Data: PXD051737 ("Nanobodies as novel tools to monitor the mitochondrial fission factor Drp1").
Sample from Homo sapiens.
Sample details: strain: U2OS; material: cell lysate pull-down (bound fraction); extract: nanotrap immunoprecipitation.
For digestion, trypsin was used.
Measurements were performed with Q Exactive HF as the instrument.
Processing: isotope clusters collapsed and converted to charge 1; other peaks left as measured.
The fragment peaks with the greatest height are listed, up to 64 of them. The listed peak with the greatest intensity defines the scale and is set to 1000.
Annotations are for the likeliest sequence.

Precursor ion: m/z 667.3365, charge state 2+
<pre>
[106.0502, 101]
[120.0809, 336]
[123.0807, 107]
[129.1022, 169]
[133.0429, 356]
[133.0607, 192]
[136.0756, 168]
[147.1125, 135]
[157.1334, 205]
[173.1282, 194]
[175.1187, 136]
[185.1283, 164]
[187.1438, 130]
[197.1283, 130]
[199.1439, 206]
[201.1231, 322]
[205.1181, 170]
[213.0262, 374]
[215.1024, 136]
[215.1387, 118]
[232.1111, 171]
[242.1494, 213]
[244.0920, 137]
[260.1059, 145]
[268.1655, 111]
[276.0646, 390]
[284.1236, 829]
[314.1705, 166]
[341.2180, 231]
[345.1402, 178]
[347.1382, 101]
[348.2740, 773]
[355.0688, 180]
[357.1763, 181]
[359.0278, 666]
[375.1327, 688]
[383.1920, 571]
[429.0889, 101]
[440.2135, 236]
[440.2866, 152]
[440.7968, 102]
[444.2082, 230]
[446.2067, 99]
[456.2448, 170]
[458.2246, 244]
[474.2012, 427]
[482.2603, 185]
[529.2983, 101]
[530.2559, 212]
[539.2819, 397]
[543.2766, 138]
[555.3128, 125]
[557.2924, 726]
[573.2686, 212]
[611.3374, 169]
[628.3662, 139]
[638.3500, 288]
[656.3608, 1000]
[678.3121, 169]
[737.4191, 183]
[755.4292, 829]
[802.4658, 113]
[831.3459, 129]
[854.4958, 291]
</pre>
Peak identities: 106.0502: y1; 205.1181: y2; 678.3121: y6; 201.1231: b2; 444.2082: b5; 557.2924: b6; 656.3608: b7; 755.4292: b8; 854.4958: b9; 347.1382: y3-H2O; 539.2819: b6-H2O; 638.3500: b7-H2O; 737.4191: b8-H2O; 173.1282: a2; 529.2983: a6; 628.3662: a7; 242.1494: int. GAL; 244.0920: int. DGA; 314.1705: int. VVD; 341.2180: int. GALV; 345.1402: int. TDGA; 357.1763: int. DGAL; 375.1327: int. VDC(+57.02); 474.2012: int. VVDC(+57.02); 133.0429: imm(C(cam))
Match: VTDGALVVVDC(+57.02)VS [99%]
Mods: carbamidomethylation on C11; Molecular formula: C56H96N14O21S; Calculated monoisotopic mass: 1332.6595 Da; Explained intensity: 47%; Cleavages seen: 8 of 12; Protein match: Elongation factor 2 (EEF2, P13639); Position in protein: 121-133; Organism: Homo sapiens; Termini: one end was not made by the enzyme; Residues whose order the peaks leave open: V1-T2, D3-A5, D10-C11